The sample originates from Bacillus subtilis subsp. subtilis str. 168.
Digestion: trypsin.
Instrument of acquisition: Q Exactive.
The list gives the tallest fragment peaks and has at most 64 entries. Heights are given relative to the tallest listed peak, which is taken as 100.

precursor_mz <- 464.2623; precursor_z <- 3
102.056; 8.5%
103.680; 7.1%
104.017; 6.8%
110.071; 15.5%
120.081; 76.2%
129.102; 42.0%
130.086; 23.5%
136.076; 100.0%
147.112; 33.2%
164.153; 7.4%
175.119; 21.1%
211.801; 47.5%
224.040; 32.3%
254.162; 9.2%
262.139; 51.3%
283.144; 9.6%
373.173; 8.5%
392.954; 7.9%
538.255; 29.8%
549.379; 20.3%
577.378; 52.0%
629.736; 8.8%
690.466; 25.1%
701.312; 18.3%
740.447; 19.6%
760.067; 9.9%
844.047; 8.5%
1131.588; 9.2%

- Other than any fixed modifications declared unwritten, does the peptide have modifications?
  The answer is no.

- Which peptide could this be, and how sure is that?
  * LPRPLLYFEDK | 0.99

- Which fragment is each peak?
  {"102.06": "immonium E", "120.08": "immonium F", "129.10": "y1-H2O", "130.09": "y1-NH3", "136.08": "immonium Y", "147.11": "y1", "175.12": "b3-H2O++", "254.16": "PR internal", "262.14": "y2", "373.17": "y3-H2O", "538.26": "y4", "577.38": "b5", "690.47": "b6", "701.31": "y5", "740.45": "PRPLLY internal"}

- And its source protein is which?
  Endoribonuclease YloC (yloC, O34441), residues 38 to 48.

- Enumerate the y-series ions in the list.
  y1, y2, y4 and y5.